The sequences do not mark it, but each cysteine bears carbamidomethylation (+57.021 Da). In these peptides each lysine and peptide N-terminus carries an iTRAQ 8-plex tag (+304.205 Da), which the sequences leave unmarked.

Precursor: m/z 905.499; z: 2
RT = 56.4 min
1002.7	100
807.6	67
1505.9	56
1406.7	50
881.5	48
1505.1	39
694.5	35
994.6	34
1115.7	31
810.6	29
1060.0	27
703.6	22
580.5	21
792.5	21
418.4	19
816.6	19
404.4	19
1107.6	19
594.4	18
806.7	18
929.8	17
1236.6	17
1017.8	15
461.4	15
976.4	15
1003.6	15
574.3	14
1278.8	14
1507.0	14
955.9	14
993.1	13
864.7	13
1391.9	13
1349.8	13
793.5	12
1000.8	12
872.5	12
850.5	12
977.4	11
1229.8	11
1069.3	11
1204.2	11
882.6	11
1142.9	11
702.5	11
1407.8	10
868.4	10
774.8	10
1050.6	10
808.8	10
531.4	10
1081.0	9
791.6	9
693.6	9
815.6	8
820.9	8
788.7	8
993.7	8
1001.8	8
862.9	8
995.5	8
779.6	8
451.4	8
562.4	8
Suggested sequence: VGLELIASENFASR (confident, 99%)
Modified residues: only the fixed ones | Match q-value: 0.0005 | Residues the ladder does not order: S8-E9, N10-R14
What each peak is: b1 = 404.4, b2 = 461.4, y5 = 594.4, b4 = 703.6, a5 = 788.7, y7-H2O = 792.5, y7 = 810.6, b5 = 816.6, y8 = 881.5, y8 isotope = 882.6, b6 = 929.8, y9 = 994.6, y9 isotope = 995.5, b7 = 1000.8, b7 isotope = 1001.8, y10 = 1107.6, y11 = 1236.6, y12 = 1349.8, y13 = 1406.7, y13 isotope = 1407.8

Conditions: Organism(s): Rattus rattus. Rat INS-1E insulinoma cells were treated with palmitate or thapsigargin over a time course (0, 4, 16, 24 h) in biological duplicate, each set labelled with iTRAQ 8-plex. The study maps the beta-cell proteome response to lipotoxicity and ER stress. The sample: material: INS-1E insulinoma cells; strain: INS-1E. Digestion of the proteins employed trypsin. Instrument used: LTQ Orbitrap Velos. Fragmentation used: CID. Fragment m/z values are accurate only to about 0.5.